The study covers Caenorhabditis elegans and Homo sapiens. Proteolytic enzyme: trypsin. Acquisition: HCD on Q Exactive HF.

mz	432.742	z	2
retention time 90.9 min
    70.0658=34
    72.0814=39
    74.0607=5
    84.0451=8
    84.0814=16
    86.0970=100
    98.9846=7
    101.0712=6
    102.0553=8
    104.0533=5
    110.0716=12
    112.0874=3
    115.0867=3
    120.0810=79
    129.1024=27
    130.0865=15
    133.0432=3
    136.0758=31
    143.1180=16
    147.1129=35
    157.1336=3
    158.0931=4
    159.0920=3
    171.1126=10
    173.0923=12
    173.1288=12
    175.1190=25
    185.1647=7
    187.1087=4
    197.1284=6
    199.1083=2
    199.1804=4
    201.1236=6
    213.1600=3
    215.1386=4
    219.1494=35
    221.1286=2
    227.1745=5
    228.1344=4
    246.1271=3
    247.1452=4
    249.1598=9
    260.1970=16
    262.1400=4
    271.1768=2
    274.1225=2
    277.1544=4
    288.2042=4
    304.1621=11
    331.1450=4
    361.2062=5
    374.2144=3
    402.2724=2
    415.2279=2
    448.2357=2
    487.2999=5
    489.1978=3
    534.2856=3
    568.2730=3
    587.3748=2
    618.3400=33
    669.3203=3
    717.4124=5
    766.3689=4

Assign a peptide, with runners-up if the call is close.
FVGIC[+57.0215]IR
Posterior probability: 0.98

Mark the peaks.
immonium L/I: 86.0970
immonium F: 120.0810
immonium V: 72.0814
a2: 219.1494
y5: 618.3400
y1: 175.1190
int. GI-CO: 143.1180
b3: 304.1621
int. GI: 171.1126
y6: 717.4124
y2: 288.2042
int. GIC[+57.0215]: 331.1450
b2: 247.1452
y1-NH3: 158.0931
int. IC[+57.0215]-CO: 246.1271
immonium R-NH3: 112.0874
immonium C(cam): 133.0432
y3: 448.2357
int. IC[+57.0215]: 274.1225
y2-NH3: 271.1768